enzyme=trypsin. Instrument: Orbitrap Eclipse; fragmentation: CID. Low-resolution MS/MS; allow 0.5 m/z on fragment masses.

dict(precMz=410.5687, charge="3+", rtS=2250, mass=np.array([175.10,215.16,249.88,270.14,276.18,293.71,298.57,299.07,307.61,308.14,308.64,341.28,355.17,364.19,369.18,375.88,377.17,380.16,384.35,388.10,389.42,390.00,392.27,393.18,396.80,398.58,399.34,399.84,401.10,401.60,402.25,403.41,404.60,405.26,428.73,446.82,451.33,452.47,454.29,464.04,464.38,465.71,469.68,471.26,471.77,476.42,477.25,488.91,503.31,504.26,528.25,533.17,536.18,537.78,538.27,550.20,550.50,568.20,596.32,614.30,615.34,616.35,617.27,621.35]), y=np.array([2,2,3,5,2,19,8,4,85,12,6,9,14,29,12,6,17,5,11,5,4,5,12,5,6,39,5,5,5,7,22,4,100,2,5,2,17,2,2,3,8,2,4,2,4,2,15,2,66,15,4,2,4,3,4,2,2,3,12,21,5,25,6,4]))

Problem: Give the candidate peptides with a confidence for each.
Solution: (tmtpro)-GDHITGAVR
Probability: 95%
Not ruled out: -

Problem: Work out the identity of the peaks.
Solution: 404.60 [precursor-H2O+++], 307.61 [b3++], 503.31 [y5], 364.19 [b4++], 616.35 [y6], 402.25 [y4], 614.30 [b3], 377.17 [y7++], 504.26 [y5 isotope], 477.25 [b2], 355.17 [b4-H2O++], 596.32 [b3-H2O], 617.27 [y6 isotope], 615.34 [b3 isotope], 403.41 [y4 isotope], 175.10 [y1]